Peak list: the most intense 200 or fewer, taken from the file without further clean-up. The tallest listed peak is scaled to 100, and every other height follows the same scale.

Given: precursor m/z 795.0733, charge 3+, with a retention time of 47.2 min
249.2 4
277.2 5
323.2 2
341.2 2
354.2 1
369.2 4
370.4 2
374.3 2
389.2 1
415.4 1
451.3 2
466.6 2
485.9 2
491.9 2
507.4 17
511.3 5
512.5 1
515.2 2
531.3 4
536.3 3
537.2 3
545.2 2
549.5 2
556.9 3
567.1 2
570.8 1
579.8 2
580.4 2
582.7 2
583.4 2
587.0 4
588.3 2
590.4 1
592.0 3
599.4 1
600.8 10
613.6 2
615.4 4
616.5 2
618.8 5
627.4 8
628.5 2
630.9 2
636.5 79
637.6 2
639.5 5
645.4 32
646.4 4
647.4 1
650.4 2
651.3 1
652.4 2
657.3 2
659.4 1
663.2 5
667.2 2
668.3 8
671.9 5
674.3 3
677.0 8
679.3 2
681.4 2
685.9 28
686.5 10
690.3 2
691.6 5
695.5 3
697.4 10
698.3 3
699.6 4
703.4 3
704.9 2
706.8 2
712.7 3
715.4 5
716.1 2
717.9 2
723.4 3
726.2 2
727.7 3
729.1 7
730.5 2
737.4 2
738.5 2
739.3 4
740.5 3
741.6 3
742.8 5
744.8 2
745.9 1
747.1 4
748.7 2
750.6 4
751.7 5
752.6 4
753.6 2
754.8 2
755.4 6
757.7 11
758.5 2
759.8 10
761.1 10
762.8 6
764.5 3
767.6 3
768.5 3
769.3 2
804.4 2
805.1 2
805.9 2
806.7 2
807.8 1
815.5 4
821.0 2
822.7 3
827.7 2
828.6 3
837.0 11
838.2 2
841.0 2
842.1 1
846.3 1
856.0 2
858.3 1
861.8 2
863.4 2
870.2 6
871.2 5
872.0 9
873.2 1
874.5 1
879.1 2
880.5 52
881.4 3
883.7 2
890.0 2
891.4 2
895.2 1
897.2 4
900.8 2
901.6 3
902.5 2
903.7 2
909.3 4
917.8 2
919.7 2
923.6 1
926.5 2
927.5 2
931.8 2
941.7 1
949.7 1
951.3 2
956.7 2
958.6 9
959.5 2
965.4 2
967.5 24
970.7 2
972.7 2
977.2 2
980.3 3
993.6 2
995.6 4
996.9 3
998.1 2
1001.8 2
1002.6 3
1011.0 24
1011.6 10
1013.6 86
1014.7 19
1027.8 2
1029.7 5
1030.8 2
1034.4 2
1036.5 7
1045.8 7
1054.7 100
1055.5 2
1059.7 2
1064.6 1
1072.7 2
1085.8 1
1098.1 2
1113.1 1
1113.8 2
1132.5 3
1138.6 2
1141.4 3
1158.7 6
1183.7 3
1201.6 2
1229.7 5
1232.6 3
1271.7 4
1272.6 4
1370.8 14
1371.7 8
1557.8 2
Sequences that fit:
1. VTTSC(+57.02)PQQGLQAVPTGIPASSQR - 0.99
Theoretical neutral mass: 2382.1962 Da; Intensity explained: 39%; Bond coverage: 6 of 22; Observed mass: 2382.198 Da; Residues whose order the peaks leave open: V1-L10, P14-T15, G16-I17, P18-R23
Annotated peaks:
y6	645.4
y8 +GI	815.5
y10 +PT	1013.6
y10++	507.4
b10	1072.7
b11++ +Q	600.8
b12 +A	1271.7
b12++	636.5
b13 +V	1370.8
b13++	685.9
b10-H2O	1054.7
b13-H2O++	677.0
y10 13C	1014.7
b10-H2O 13C	1055.5
b12 13C	1272.6
b13 13C	1371.7

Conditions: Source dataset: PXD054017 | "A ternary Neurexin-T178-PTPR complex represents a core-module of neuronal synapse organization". Species listed for the study: Mus musculus and Rattus norvegicus. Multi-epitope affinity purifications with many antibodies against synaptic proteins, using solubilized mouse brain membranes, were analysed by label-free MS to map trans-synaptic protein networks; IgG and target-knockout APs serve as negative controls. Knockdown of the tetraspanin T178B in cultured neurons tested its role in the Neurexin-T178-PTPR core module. The sample: material: brain membrane fraction; treatment: affinity purification with anti-RTN4R; method: Orbitrap Elite, CID top10. The protease here was trypsin. The fragment scans are low resolution (about ±0.5 m/z).